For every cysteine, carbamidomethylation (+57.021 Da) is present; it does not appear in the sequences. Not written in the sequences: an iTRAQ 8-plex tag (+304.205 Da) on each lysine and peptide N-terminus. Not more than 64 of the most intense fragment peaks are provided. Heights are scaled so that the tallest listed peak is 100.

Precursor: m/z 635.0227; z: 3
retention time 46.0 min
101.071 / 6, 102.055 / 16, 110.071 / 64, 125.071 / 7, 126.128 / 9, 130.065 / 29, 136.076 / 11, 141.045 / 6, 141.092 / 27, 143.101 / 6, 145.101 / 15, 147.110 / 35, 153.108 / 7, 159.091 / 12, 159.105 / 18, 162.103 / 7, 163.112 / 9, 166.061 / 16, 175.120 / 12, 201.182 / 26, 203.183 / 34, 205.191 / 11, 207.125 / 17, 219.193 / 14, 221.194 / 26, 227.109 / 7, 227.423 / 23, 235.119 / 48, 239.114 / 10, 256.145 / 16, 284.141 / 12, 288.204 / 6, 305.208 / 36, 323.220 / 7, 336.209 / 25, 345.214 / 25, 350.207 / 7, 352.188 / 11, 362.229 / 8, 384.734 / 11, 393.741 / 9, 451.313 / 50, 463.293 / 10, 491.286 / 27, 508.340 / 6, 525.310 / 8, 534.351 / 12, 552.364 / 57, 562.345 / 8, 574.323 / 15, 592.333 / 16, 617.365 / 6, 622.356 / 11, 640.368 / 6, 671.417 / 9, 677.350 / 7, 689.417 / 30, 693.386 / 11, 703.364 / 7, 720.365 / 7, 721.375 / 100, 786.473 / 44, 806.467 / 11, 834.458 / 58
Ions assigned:
m/z 451.31: y1
m/z 552.36: y2
m/z 689.42: y3
m/z 345.21: y3++
m/z 786.47: y4
m/z 393.74: y4++
m/z 491.29: b1
m/z 592.33: b2
m/z 721.38: b3
m/z 834.46: b4
m/z 534.35: y2-H2O
m/z 336.21: y3-H2O++
m/z 384.73: y4-H2O++
m/z 574.32: b2-H2O
m/z 703.36: b3-H2O
m/z 463.29: a1
m/z 693.39: a3
m/z 806.47: a4
m/z 239.11: internal HT
m/z 102.06: imm. E
m/z 110.07: imm. H
m/z 159.09: imm. W
m/z 305.21: intact tag
Sequence: WTELPWPHTK
How sure: 99%
Calculated mass: 1902.0613 Da
Share of listed intensity explained: 54%
Bonds covered: 8 of 9
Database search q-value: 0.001
Neutral mass: 1902.046 Da

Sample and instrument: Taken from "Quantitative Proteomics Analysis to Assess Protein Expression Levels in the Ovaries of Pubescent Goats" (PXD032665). The specimen is from Capra hircus. Recorded for this sample: strain: Anhui white goat; material: ovary; itraq mix: prepubertal and pubertal ovaries. Protease: trypsin. The peptides were measured on Q Exactive HF.